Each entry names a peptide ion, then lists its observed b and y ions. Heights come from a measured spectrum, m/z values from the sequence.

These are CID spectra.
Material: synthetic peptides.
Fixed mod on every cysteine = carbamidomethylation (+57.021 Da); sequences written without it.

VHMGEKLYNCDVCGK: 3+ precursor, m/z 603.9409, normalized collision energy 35
[182.59, 1%] = y3^2+
[184.59, 1%] = b3^2+
[204.13, 1%] = y2
[213.10, 1%] = b4^2+
[232.12, 1%] = y4^2+
[237.13, 16%] = b2
[277.62, 1%] = b5^2+
[364.16, 2%] = y3
[368.18, 7%] = b3
[369.65, 2%] = y6^2+
[398.21, 1%] = b7^2+
[425.20, 1%] = b4
[426.67, 1%] = y7^2+
[463.23, 5%] = y4
[479.74, 2%] = b8^2+
[508.20, 1%] = y8^2+
[536.77, 1%] = b9^2+
[554.24, 1%] = b5
[564.74, 2%] = y9^2+
[578.26, 3%] = y5
[616.78, 1%] = b10^2+
[628.79, 2%] = y10^2+
[674.29, 5%] = b11^2+
[682.33, 1%] = b6
[693.31, 2%] = y11^2+
[721.82, 26%] = y12^2+
[723.83, 3%] = b12^2+
[738.29, 4%] = y6
[787.34, 100%] = y13^2+
[795.42, 1%] = b7
[803.84, 1%] = b13^2+
[832.35, 1%] = b14^2+
[852.33, 4%] = y7
[958.48, 1%] = b8
[1015.40, 3%] = y8
[1072.52, 1%] = b9
[1128.48, 2%] = y9
[1256.58, 1%] = y10
[1347.58, 1%] = b11
[1442.64, 1%] = y12
[1446.65, 1%] = b12

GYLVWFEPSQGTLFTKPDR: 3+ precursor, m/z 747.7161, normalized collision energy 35
[221.09, 1%] = b2
[258.15, 1%] = y4^2+
[290.15, 1%] = y2
[308.67, 1%] = y5^2+
[334.18, 9%] = b3
[382.21, 1%] = y6^2+
[387.20, 1%] = y3
[433.24, 8%] = b4
[438.75, 1%] = y7^2+
[489.27, 1%] = y8^2+
[515.29, 1%] = y4
[517.79, 1%] = y9^2+
[581.81, 1%] = y10^2+
[616.34, 3%] = y5
[619.32, 12%] = b5
[625.33, 2%] = y11^2+
[673.86, 12%] = y12^2+
[738.38, 23%] = y13^2+
[763.41, 1%] = y6
[766.39, 6%] = b6
[811.91, 55%] = y14^2+
[876.49, 3%] = y7
[895.43, 5%] = b7
[904.95, 100%] = y15^2+
[927.97, 1%] = b16^2+
[954.49, 26%] = y16^2+
[976.50, 12%] = b17^2+
[977.54, 5%] = y8
[992.49, 1%] = b8
[1011.03, 4%] = y17^2+
[1034.01, 1%] = b18^2+
[1034.56, 2%] = y9
[1079.52, 1%] = b9
[1092.56, 1%] = y18^2+
[1162.62, 1%] = y10
[1207.58, 1%] = b10
[1249.65, 1%] = y11
[1264.60, 1%] = b11
[1346.71, 1%] = y12
[1478.73, 1%] = b13
[1622.82, 1%] = y14

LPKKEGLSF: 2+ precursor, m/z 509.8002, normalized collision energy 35
[166.09, 3%] = y1
[211.14, 2%] = b2
[234.17, 1%] = b4^2+
[253.12, 6%] = y2
[298.69, 1%] = b5^2+
[327.20, 1%] = b6^2+
[339.24, 2%] = b3
[366.20, 1%] = y3
[383.74, 3%] = b7^2+
[404.73, 17%] = y7^2+
[423.22, 1%] = y4
[427.26, 8%] = b8^2+
[453.26, 100%] = y8^2+
[467.33, 1%] = b4
[552.27, 1%] = y5
[596.38, 1%] = b5
[653.40, 2%] = b6
[680.36, 9%] = y6
[766.48, 6%] = b7
[808.46, 12%] = y7
[853.51, 1%] = b8
[905.51, 6%] = y8

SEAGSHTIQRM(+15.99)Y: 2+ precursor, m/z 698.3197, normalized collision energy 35
[217.08, 3%] = b2
[285.12, 1%] = b6^2+
[288.12, 2%] = b3
[329.12, 4%] = y2
[335.64, 1%] = b7^2+
[345.14, 1%] = b4
[392.19, 1%] = b8^2+
[414.21, 3%] = y6^2+
[432.17, 3%] = b5
[456.21, 1%] = b9^2+
[482.74, 12%] = y7^2+
[485.22, 26%] = y3
[526.25, 14%] = y8^2+
[534.27, 24%] = b10^2+
[554.76, 19%] = y9^2+
[569.23, 13%] = b6
[590.28, 100%] = y10^2+
[607.78, 44%] = b11^2+
[613.28, 35%] = y4
[670.28, 17%] = b7
[726.36, 22%] = y5
[783.36, 18%] = b8
[827.41, 37%] = y6
[911.42, 16%] = b9
[964.47, 19%] = y7
[1051.50, 5%] = y8
[1067.52, 8%] = b10
[1108.52, 6%] = y9
[1179.56, 4%] = y10
[1214.56, 1%] = b11
[1308.60, 1%] = y11

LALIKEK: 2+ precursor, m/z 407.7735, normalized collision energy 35
[147.11, 8%] = y1
[185.13, 42%] = b2
[259.17, 1%] = y4^2+
[270.20, 1%] = b5^2+
[276.16, 8%] = y2
[298.21, 17%] = b3
[315.71, 50%] = y5^2+
[334.72, 1%] = b6^2+
[351.23, 25%] = y6^2+
[411.30, 2%] = b4
[517.33, 40%] = y4
[539.39, 2%] = b5
[630.42, 100%] = y5
[668.43, 17%] = b6
[701.46, 22%] = y6

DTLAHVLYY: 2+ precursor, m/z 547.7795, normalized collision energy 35
[182.08, 31%] = y1
[217.08, 2%] = b2
[319.17, 1%] = b6^2+
[330.17, 1%] = b3
[345.14, 83%] = y2
[347.68, 1%] = y5^2+
[375.71, 2%] = b7^2+
[383.20, 1%] = y6^2+
[401.20, 1%] = b4
[439.74, 3%] = y7^2+
[457.24, 21%] = b8^2+
[458.23, 9%] = y3
[490.27, 1%] = y8^2+
[538.26, 4%] = b5
[557.30, 1%] = y4
[637.33, 6%] = b6
[694.36, 2%] = y5
[750.41, 100%] = b7
[765.39, 6%] = y6
[878.48, 6%] = y7
[913.48, 93%] = b8
[979.52, 1%] = y8

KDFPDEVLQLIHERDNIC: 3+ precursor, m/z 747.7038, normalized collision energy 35
[244.13, 3%] = b2
[292.13, 2%] = y2
[302.14, 1%] = b5^2+
[339.16, 1%] = y5^2+
[391.20, 9%] = b3
[406.18, 3%] = y3
[416.20, 1%] = b7^2+
[472.21, 16%] = y7^2+
[472.74, 16%] = b8^2+
[488.25, 2%] = b4
[521.20, 2%] = y4
[528.75, 6%] = y8^2+
[536.77, 4%] = b9^2+
[585.29, 4%] = y9^2+
[593.31, 7%] = b10^2+
[603.28, 8%] = b5
[649.32, 3%] = y10^2+
[649.85, 5%] = b11^2+
[677.30, 17%] = y5
[705.86, 10%] = y11^2+
[718.38, 16%] = b12^2+
[732.32, 11%] = b6
[755.40, 1%] = y12^2+
[782.90, 7%] = b13^2+
[806.35, 24%] = y6
[819.92, 11%] = y13^2+
[831.39, 12%] = b7
[860.95, 5%] = b14^2+
[877.43, 8%] = y14^2+
[918.47, 27%] = b15^2+
[925.96, 100%] = y15^2+
[943.41, 50%] = y7
[944.47, 29%] = b8
[975.49, 30%] = b16^2+
[999.49, 78%] = y16^2+
[1032.03, 71%] = b17^2+
[1057.00, 70%] = y17^2+
[1072.53, 11%] = b9
[1169.57, 9%] = y9
[1185.61, 11%] = b10
[1297.63, 3%] = y10
[1298.70, 10%] = b11
[1410.72, 2%] = y11
[1435.76, 1%] = b12
[1509.78, 1%] = y12
[1564.80, 1%] = b13